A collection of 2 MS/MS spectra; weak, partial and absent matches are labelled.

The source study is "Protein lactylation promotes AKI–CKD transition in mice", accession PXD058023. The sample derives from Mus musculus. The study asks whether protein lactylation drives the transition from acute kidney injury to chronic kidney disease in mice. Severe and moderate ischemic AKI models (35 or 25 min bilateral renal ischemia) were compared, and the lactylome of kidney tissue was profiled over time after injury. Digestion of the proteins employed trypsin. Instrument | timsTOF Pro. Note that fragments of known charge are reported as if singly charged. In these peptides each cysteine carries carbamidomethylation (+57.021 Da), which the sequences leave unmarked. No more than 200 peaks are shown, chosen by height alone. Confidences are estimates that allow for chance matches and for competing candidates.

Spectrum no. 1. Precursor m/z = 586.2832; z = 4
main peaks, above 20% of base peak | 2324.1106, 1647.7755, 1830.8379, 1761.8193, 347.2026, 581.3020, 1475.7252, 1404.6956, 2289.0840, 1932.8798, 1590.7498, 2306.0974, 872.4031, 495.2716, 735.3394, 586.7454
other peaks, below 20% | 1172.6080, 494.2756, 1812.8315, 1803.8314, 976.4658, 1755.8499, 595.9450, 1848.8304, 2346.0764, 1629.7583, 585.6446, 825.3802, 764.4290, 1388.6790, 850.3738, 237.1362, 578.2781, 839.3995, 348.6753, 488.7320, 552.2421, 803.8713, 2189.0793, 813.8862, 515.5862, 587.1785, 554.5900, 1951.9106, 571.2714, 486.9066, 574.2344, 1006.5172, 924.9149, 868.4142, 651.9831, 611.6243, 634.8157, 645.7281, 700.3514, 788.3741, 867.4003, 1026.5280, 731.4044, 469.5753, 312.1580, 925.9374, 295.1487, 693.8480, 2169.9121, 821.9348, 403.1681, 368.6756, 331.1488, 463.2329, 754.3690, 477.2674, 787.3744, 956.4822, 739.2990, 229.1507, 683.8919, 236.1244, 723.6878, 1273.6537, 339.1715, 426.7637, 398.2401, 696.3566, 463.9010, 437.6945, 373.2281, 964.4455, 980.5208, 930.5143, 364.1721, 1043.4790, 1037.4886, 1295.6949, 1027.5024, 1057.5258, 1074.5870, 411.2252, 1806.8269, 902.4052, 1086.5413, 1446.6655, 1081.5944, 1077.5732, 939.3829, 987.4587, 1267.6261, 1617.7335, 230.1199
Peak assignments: nothing assigned
Hits: unknown

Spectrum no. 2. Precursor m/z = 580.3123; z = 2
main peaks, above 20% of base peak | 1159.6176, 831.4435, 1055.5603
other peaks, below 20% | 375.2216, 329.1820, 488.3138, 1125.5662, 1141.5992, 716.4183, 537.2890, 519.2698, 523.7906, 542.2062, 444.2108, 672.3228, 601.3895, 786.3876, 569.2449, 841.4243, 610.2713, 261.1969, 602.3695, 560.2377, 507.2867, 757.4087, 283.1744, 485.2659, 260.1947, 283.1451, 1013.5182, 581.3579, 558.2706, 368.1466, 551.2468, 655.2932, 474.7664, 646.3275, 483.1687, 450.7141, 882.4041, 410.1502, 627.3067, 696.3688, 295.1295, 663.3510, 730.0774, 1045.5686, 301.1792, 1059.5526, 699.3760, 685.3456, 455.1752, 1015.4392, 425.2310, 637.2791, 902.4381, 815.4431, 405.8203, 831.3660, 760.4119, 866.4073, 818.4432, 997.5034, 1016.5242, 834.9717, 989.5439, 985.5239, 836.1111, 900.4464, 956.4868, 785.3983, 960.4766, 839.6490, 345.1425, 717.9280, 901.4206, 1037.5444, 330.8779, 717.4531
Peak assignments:
260.1947,y2
375.2216,y3
488.3138,y4
601.3895,y5
716.4183,y6
831.4435,y7
1045.5686,y8
329.1820,b2
444.2108,b3
672.3228,b5
785.3983,b6
900.4464,b7
450.7141,b7²⁺
1013.5182,b8
542.2062,b4-NH3
655.2932,b5-NH3
882.4041,b7-H2O
757.4087,a6
985.5239,a8
1159.6176,parent
Hits: {"NK[+86.0368]DDIIDLK": "90%"}
Protein match: Cubilin (Cubn, Q9JLB4)
Order not shown by the fragments: none